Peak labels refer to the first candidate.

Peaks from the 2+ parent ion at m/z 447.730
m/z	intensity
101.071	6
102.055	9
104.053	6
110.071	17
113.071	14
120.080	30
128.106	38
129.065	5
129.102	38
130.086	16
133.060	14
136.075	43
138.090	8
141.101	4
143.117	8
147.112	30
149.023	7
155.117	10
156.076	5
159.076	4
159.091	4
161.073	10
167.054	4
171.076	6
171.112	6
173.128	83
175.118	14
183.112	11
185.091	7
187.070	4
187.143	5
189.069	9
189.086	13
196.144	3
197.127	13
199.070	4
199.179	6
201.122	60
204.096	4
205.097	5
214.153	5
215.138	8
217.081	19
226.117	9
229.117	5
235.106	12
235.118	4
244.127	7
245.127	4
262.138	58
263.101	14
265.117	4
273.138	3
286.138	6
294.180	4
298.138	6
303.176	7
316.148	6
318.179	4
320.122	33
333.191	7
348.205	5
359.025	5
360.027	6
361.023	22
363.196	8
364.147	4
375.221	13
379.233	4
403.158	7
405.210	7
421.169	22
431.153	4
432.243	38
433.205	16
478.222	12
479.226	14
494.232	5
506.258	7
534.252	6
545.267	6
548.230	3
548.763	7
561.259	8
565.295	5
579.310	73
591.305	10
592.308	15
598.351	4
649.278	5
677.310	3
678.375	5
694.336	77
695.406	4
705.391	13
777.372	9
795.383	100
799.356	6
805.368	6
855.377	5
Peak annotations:
- imm. F, 120.08
- y1-H2O, 129.10
- y1-NH3, 130.09
- GI-CO internal, 143.12
- y1, 147.11
- GI internal, 171.11
- a2, 173.13
- b2-H2O, 183.11
- TD-CO internal, 189.09
- TD-H2O internal, 199.07
- b2, 201.12
- FG internal, 205.10
- TD internal, 217.08
- ID internal, 229.12
- DF-CO internal, 235.11
- y2-H2O, 244.13
- y2, 262.14
- DF internal, 263.10
- GID internal, 286.14
- b3-H2O, 298.14
- b3, 316.15
- FGI internal, 318.18
- DFG internal, 320.12
- TDF internal, 364.15
- y3, 375.22
- TDFG internal, 421.17
- y4, 432.24
- DFGI internal, 433.21
- y5, 579.31
- y6-NH3, 677.31
- y6, 694.34
- y7-H2O, 777.37
- y7, 795.38
Possible sequences:
1) VTDFGIDK, 0.99
Modified residues: none
Chemical formula: C40H63N9O14
Calculated monoisotopic mass: 893.4494 Da
Intensity explained: 60%
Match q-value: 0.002
Protein: Glucose-6-phosphate isomerase (LOC116289815, A0A6P8HIW4)
Residues the ladder does not order: none

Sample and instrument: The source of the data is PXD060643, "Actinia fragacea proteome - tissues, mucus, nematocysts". Sample organism: Actinia fragacea. Digest: trypsin. Data were collected with HCD fragmentation on Q Exactive HF.